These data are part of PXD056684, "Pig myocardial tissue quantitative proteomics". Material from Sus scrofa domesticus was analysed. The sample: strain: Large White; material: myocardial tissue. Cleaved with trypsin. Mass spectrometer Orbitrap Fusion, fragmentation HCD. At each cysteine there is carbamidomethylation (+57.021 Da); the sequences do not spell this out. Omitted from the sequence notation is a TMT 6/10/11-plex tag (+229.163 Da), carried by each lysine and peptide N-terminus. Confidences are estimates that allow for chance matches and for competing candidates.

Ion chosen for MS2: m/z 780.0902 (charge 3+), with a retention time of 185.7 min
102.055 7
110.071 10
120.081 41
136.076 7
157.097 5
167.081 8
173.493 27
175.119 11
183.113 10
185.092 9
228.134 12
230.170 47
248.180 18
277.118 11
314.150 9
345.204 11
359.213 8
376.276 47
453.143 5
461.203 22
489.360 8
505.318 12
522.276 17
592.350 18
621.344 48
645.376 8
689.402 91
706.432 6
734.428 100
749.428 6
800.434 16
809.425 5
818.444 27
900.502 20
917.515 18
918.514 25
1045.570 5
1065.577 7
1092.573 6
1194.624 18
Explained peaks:
102.06 immonium E
120.08 immonium F
136.08 immonium Y
157.10 internal PS-CO
167.08 internal PS-H2O
185.09 internal PS
228.13 internal VQ
230.17 whole tag
277.12 internal FE
345.20 y4^2+
359.21 b1
376.28 y1
461.20 internal PSFE
505.32 y2
522.28 b2
592.35 y3
621.34 b3
689.40 y4
706.43 a4
734.43 b4
800.43 y5-H2O
818.44 y5
900.50 b6-H2O
917.52 y6
918.51 b6
1045.57 y7
1065.58 b7
1194.62 b8
Top candidate: EYVLPSFEVQVEPSEK 99%
PTMs: only the fixed ones; Calculated monoisotopic mass: 2337.2510 Da; Intensity explained: 84%; Bonds covered: 14 of 15; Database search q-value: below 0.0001; Order not fixed by the main ion series: P5-S6